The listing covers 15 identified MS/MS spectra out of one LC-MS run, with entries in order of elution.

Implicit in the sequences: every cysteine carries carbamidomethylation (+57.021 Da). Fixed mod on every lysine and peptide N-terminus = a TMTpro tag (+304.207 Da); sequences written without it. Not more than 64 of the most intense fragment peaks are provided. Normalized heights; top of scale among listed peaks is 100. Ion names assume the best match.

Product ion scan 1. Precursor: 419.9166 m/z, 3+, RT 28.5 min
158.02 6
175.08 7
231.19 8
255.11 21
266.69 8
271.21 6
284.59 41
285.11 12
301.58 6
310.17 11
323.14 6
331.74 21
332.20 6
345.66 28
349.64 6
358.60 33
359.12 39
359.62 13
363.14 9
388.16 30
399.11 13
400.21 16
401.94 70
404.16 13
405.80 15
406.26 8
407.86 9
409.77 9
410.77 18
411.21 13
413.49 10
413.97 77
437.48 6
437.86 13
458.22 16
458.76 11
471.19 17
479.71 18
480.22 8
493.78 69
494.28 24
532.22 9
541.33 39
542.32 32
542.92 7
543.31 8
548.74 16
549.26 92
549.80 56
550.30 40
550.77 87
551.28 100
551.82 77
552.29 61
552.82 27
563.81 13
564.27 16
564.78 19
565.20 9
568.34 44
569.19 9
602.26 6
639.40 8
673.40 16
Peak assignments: {"175.08": "y1+", "400.21": "y4+", "471.19": "y5+", "568.34": "y6+", "284.59": "y6++", "639.40": "y7+", "399.11": "y9++", "231.19": "b1++", "532.22": "b2+", "266.69": "b2++", "310.17": "b3++", "458.22": "b7++", "493.78": "b8++", "158.02": "y1-NH3+", "255.11": "y2-NH3+", "673.40": "b4-NH3+", "413.97": "prec-H2O+++", "569.19": "y6+ isotope"}
Possible peptides:
* RASAPAGAPR (confidence 0.99)
Bonds covered: 9 of 9; Source protein: Ribonuclease E (KY5_2715c, A0A291Q8D8); Protein positions: 1051-1060

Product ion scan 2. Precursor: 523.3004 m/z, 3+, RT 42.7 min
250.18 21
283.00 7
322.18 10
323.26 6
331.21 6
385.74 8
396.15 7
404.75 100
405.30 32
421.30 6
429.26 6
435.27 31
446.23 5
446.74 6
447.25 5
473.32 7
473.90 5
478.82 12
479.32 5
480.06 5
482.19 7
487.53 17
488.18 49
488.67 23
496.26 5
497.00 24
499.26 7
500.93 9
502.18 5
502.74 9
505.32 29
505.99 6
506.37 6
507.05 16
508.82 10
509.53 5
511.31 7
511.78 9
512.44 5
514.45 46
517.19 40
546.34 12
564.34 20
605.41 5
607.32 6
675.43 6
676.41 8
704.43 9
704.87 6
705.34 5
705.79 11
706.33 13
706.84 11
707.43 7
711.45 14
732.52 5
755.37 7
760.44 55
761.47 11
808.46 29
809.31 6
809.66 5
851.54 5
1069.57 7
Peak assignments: {"499.26": "y4+", "250.18": "y4++", "711.45": "y6+", "808.46": "y7+", "404.75": "y7++", "502.74": "y9++", "564.34": "b3+", "760.44": "b5+", "429.26": "b6++", "1069.57": "b8+", "546.34": "b3-H2O+", "435.27": "a2+", "517.19": "prec-H2O+++", "761.47": "b5+ isotope", "809.31": "y7+ isotope"}
Possible peptides:
* GTTPVPPDARPR (confidence 0.90)
Bonds covered: 4 of 11; Source protein: Guanylate kinase (gmk, A0A291Q3D7); Protein positions: 7-18

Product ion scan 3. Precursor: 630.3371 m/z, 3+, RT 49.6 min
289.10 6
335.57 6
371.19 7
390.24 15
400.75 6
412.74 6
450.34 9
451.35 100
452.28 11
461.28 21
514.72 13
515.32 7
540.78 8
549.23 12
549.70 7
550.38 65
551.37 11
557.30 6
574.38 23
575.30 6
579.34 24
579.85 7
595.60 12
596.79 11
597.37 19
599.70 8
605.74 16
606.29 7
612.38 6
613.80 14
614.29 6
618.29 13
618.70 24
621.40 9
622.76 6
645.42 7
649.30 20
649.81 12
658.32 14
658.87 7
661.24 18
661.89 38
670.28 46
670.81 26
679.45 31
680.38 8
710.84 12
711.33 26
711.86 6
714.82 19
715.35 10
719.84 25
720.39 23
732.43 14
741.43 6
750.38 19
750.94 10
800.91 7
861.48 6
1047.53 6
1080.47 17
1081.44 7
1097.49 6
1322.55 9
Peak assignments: {"451.35": "y1+", "679.45": "y3+", "605.74": "b8++", "661.89": "b9++", "549.23": "y2-NH3+", "719.84": "b10++ or y10++", "680.38": "y3+ isotope"}
Possible peptides:
* M[+15.9949]GLWTEDGLDK (confidence 0.95)
Bonds covered: 3 of 10; Source protein: Maltodextrin glucosidase (KY5_1495c, A0A291Q4T6); Protein positions: 336-346

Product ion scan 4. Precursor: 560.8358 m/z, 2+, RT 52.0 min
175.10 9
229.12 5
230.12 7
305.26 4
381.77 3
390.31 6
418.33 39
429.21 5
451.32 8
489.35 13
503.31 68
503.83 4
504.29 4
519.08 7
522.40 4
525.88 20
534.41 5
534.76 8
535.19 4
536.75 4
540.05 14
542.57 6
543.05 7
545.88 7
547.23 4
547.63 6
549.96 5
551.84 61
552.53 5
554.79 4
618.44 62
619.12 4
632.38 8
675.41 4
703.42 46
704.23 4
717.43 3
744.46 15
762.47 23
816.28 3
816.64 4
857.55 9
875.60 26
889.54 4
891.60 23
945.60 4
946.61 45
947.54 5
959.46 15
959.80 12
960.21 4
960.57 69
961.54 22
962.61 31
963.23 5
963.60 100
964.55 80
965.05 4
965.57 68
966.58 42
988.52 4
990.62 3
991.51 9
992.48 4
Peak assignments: {"175.10": "y1+", "503.31": "y5+", "632.38": "y6+", "703.42": "y7+", "418.33": "b1+", "489.35": "b2+", "618.44": "b3+", "675.41": "b4+", "762.47": "b5+", "875.60": "b6+", "946.61": "b7+", "229.12": "y2-NH3+", "429.21": "y4-NH3+", "744.46": "b5-H2O+", "857.55": "b6-H2O+", "390.31": "a1+", "551.84": "prec-H2O++", "704.23": "y7+ isotope", "947.54": "b7+ isotope"}
Possible peptides:
* LAEGSIAR (confidence 0.99)
Bonds covered: 7 of 7; Source protein: CTP synthase (pyrG, A0A291Q5H8); Protein positions: 456-463

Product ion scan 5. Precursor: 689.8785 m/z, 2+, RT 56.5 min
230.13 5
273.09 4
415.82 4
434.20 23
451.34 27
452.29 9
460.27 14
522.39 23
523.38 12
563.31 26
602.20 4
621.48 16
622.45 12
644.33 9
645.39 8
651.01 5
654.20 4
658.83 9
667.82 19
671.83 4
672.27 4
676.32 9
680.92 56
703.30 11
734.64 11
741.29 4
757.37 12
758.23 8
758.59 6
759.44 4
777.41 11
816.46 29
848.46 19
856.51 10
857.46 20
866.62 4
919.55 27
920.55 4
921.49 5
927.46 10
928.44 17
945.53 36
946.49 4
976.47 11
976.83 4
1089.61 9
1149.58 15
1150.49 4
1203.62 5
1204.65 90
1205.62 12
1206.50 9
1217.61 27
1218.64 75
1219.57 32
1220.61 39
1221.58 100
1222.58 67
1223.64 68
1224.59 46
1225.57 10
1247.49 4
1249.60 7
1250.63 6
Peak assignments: {"460.27": "y4+", "602.20": "y6+", "703.30": "y7+", "816.46": "y8+", "945.53": "y9+", "434.20": "b1+", "563.31": "b2+", "676.32": "b3+", "777.41": "b4+", "848.46": "b5+", "919.55": "b6+", "976.47": "b7+", "1089.61": "b8+", "1204.65": "b9+", "273.09": "y2-NH3+", "927.46": "y9-H2O+", "928.44": "y9-NH3+", "680.92": "prec-H2O++", "920.55": "b6+ isotope", "946.49": "y9+ isotope", "1205.62": "b9+ isotope"}
Possible peptides:
* EELTAAGLDR (confidence 0.99)
Bonds covered: 9 of 9; Source protein: GMP synthase [glutamine-hydrolyzing] (guaA, A0ABY3WJW7); Protein positions: 441-450

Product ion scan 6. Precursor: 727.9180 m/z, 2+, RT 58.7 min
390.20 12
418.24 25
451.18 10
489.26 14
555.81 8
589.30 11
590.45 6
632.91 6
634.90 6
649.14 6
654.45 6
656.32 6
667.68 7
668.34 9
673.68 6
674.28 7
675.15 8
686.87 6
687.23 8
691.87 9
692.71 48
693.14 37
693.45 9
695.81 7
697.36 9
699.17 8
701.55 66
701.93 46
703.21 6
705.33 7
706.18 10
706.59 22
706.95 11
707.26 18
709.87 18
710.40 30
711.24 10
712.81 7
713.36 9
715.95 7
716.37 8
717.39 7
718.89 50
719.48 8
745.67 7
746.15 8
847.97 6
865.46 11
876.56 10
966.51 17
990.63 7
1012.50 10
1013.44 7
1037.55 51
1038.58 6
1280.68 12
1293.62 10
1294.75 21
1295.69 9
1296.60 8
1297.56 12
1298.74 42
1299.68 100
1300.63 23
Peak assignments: {"865.46": "y9+", "966.51": "y10+", "1037.55": "y11+", "418.24": "b1+", "489.26": "b2+", "876.56": "b7+", "1280.68": "b11+", "390.20": "a1+", "718.89": "prec-H2O++", "1038.58": "y11+ isotope"}
Possible peptides:
* LATGGTAYAAVR (confidence 0.90)
Bonds covered: 5 of 11; Source protein: DUF4232 domain-containing protein (KY5_5273c, A0A291QF04); Protein positions: 99-110

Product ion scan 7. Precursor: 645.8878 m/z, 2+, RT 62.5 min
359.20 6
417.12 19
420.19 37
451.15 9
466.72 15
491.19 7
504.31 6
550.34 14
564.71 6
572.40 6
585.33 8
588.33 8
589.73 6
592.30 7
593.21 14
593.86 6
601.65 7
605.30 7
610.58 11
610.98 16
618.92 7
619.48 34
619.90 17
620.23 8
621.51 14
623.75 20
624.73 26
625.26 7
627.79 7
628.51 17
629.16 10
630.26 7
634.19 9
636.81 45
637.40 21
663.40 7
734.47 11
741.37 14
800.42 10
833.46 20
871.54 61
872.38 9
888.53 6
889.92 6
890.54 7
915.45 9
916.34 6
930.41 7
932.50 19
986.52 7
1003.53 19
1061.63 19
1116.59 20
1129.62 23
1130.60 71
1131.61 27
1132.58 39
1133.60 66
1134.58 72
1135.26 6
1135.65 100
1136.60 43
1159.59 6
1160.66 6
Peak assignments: {"359.20": "y3+", "628.51": "y6+", "800.42": "y8+", "871.54": "y9+", "420.19": "b1+", "491.19": "b2+", "592.30": "b3+", "663.40": "b4+", "734.47": "b5+", "833.46": "b6+", "932.50": "b7+", "1003.53": "b8+", "1116.59": "b9+", "986.52": "b8-NH3+", "636.81": "prec-H2O++", "872.38": "y9+ isotope"}
Possible peptides:
* DATAAVVALR (confidence 0.99)
Bonds covered: 9 of 9; Source protein: Uncharacterized protein (KY5_0425, A0A291Q1P0); Protein positions: 213-222

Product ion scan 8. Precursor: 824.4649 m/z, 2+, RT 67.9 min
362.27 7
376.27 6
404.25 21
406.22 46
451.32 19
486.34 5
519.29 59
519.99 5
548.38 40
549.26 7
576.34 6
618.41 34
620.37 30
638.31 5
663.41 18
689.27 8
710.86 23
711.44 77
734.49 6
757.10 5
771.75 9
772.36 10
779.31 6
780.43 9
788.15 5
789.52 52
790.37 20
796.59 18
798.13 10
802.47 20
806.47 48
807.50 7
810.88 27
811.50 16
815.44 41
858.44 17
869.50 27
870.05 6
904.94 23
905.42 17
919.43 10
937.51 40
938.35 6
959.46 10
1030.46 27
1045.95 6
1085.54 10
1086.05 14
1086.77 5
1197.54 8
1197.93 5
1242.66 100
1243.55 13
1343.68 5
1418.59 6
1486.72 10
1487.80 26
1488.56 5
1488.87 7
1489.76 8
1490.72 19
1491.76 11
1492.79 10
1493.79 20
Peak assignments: {"451.32": "y1+", "711.44": "y3+", "858.44": "y4+", "959.46": "y5+", "1030.46": "y6+", "1242.66": "y8+", "406.22": "b1+", "618.41": "b3+", "689.27": "b4+", "937.51": "b6+", "1197.54": "b8+", "486.34": "b2-NH3+", "772.36": "b5-H2O+", "919.43": "b6-H2O+", "815.44": "prec-H2O++", "938.35": "b6+ isotope", "1243.55": "y8+ isotope"}
Possible peptides:
* TPDATFPYK (confidence 0.99)
Bonds covered: 6 of 8

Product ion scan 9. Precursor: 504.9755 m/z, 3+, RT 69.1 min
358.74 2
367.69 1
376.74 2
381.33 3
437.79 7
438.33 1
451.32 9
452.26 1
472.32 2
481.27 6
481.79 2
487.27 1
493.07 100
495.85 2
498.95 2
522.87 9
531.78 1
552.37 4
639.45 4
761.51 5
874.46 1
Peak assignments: {"451.32": "y1+", "552.37": "y2+", "639.45": "y3+", "376.74": "y4++", "761.51": "b4+", "381.33": "b4++", "437.79": "b5++", "481.27": "b6++", "522.87": "b7-H2O++", "452.26": "y1+ isotope"}
Possible peptides:
* DELVLSTK (confidence 0.90)
Bonds covered: 4 of 7; Source protein: Putative ion channel subunit (KY5_5152c, A0A291QED4); Protein positions: 104-111

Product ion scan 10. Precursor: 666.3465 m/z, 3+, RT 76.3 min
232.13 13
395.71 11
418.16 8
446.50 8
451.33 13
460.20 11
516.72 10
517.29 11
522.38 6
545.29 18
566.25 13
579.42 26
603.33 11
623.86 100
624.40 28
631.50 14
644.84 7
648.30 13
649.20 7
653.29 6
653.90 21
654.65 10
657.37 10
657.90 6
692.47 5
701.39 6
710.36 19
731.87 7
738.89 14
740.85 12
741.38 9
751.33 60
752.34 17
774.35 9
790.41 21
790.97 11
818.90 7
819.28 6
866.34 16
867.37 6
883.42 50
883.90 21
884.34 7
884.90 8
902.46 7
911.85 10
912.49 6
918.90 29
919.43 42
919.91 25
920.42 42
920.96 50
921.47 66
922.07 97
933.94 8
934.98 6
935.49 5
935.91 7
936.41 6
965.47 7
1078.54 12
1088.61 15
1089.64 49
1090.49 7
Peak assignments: {"232.13": "y2+", "418.16": "y4+", "517.29": "y5+", "751.33": "y7+", "866.34": "y8+", "965.47": "y9+", "1078.54": "y10+", "395.71": "b4++", "919.43": "b5+", "460.20": "b5++", "516.72": "b6++", "566.25": "b7++", "623.86": "b8++", "740.85": "b10++", "818.90": "b12++", "883.42": "b13++", "911.85": "b14++", "902.46": "b5-NH3+", "731.87": "b10-H2O++", "790.41": "b4+ or b11++", "752.34": "y7+ isotope", "867.37": "y8+ isotope"}
Possible peptides:
* ERAEELVDSFVGEGR (confidence 0.99)
Bonds covered: 10 of 14; Source protein: Putative cytochrome P450 hydroxylase (KY5_6401, A0A291QI70); Protein positions: 119-133

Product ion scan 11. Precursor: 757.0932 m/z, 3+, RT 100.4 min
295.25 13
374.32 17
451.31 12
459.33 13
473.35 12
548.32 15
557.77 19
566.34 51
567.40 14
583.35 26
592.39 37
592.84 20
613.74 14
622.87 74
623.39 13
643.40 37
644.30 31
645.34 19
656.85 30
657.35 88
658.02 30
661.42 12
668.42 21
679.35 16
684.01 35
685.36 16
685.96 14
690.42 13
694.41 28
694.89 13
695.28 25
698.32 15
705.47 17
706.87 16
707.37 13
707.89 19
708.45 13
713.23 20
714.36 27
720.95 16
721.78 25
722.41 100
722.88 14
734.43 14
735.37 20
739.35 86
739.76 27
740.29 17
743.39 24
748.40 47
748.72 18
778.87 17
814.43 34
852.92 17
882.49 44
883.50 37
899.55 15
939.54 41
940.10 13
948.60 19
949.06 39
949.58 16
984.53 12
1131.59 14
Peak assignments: {"374.32": "y3+", "473.35": "y4+", "643.40": "y6+", "714.36": "y7+", "882.49": "y9+", "939.54": "y10+", "694.41": "b10++", "814.43": "b13++", "948.60": "b16++"}
Possible peptides:
* VYPLTGFTFGPAAGLVAQR (confidence 0.90)
Bonds covered: 6 of 18; Source protein: Phenylalanine-4-hydroxylase (KY5_0293, A0A291Q0Q3); Protein positions: 111-129

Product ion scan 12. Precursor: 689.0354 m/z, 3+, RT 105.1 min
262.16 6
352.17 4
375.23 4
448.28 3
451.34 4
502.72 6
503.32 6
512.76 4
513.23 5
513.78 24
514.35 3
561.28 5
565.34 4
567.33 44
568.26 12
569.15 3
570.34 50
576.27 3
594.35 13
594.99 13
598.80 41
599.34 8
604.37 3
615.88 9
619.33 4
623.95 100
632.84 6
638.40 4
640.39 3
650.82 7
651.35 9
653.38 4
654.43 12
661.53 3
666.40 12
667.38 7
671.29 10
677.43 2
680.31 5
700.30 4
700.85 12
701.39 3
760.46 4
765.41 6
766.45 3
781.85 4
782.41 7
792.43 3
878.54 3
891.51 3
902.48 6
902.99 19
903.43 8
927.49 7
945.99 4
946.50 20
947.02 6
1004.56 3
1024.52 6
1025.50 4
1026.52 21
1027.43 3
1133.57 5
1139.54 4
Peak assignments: {"262.16": "y2+", "375.23": "y3+", "503.32": "y4+", "666.40": "y5+", "765.41": "y6+", "878.54": "y7+", "1024.52": "b7+", "594.35": "b8++", "700.85": "b10++", "902.48": "b13++", "667.38": "y5+ isotope", "766.45": "y6+ isotope", "1025.50": "b7+ isotope"}
Possible peptides:
* GVGYDVEYLVYQISR (confidence 0.90)
Bonds covered: 7 of 14; Source protein: Redox-sensing transcriptional repressor Rex (rex, A0ABY3WG20); Protein positions: 72-86

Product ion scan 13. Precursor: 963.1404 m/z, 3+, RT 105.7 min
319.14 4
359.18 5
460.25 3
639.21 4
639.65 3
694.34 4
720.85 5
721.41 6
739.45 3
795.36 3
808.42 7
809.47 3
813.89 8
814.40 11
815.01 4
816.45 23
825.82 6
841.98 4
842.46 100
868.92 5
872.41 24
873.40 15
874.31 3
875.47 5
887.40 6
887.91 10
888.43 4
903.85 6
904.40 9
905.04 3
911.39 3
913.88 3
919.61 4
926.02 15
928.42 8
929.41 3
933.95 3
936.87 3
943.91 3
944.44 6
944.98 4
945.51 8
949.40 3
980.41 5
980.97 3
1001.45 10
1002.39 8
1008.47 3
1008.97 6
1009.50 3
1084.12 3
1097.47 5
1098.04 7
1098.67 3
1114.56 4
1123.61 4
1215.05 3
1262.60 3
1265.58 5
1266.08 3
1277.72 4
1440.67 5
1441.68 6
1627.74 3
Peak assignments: {"359.18": "y3+", "460.25": "y4+", "872.41": "y8+", "1001.45": "y9+", "1114.56": "y10+", "808.42": "b5+", "1277.72": "b10+", "1440.67": "b11+", "720.85": "b11++", "814.40": "b12++", "887.91": "b13++", "1008.47": "b15++", "1097.47": "y10-NH3+", "809.47": "b5+ isotope", "873.40": "y8+ isotope", "1002.39": "y9+ isotope"}
Possible peptides:
* FDGIAPSDVAYWFLEPEDATPSR (confidence 0.90)
Bonds covered: 9 of 22; Source protein: protein-serine/threonine phosphatase (KY5_5165c, A0A291QFE6); Protein positions: 504-526

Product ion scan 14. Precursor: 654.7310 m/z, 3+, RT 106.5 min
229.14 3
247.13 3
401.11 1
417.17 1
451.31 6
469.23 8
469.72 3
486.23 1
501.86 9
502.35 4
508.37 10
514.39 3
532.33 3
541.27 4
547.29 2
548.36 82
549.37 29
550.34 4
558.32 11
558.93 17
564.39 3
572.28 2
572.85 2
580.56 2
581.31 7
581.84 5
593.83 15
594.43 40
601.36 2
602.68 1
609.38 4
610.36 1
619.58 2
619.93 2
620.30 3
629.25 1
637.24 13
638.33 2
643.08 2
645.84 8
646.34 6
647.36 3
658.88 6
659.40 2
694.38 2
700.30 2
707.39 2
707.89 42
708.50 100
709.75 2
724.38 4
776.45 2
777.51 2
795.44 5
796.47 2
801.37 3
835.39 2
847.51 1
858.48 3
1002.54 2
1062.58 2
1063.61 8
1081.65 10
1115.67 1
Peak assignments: {"451.31": "y1+", "548.36": "y2+", "601.36": "y8++", "1002.54": "b6+", "501.86": "b6++", "1115.67": "b7+", "558.32": "b7++", "593.83": "b8++", "707.89": "b10++", "549.37": "y2+ isotope"}
Possible peptides:
* DVLEQLLAEVPK (confidence 0.90)
Bonds covered: 6 of 11; Source protein: ATP/GTP-binding protein (KY5_4625, A0A291QDW4); Protein positions: 913-924

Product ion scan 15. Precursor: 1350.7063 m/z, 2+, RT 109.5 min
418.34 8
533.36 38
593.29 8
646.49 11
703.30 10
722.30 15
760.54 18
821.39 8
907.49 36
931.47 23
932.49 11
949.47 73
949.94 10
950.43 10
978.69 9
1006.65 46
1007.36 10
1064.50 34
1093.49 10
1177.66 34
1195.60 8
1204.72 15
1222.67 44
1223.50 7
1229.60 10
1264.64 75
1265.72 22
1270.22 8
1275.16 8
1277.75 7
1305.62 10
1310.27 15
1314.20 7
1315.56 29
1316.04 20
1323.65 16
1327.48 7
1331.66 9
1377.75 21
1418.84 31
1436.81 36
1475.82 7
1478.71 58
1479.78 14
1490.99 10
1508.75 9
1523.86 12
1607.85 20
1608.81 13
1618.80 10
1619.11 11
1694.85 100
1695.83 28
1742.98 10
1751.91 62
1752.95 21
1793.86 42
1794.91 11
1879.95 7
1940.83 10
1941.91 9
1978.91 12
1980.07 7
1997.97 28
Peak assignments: {"593.29": "y5+", "722.30": "y6+", "821.39": "y7+", "949.47": "y8+", "1064.50": "y9+", "1177.66": "y10+", "1264.64": "y11+", "1377.75": "y12+", "1478.71": "y13+", "1607.85": "y14+", "1694.85": "y15+", "1793.86": "y16+", "1940.83": "y17+", "1997.97": "y18+", "418.34": "b1+", "533.36": "b2+", "646.49": "b3+", "703.30": "b4+", "760.54": "b5+", "907.49": "b6+", "1006.65": "b7+", "1093.49": "b8+", "1222.67": "b9+", "1323.65": "b10+", "1436.81": "b11+", "1523.86": "b12+", "1751.91": "b14+", "1879.95": "b15+", "931.47": "y8-H2O+", "1204.72": "b9-H2O+", "1305.62": "b10-H2O+", "1418.84": "b11-H2O+", "978.69": "a7+", "1223.50": "b9+ isotope", "1265.72": "y11+ isotope", "1479.78": "y13+ isotope", "1608.81": "y14+ isotope", "1695.83": "y15+ isotope", "1752.95": "b14+ isotope", "1794.91": "y16+ isotope", "1941.91": "y17+ isotope"}
Possible peptides:
* LDLGGFVSETISLDQVEEAFAR (confidence 0.99)
Bonds covered: 17 of 21; Source protein: Formaldehyde dehydrogenase MscR, NAD/mycothiol-dependent / S-nitrosomycothiol reductase MscR (KY5_1139, A0A291Q3T2); Protein positions: 327-348

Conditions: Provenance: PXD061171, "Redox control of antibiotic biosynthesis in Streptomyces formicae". The origin of the sample is Streptomyces formicae. Conditions of this sample: material: whole-cell biomass; medium: SFM agar; time: 5 days growth. Protein digestion was performed with trypsin. MS/MS on Orbitrap Eclipse, fragmentation by CID. The fragment scans are low resolution (about ±0.5 m/z).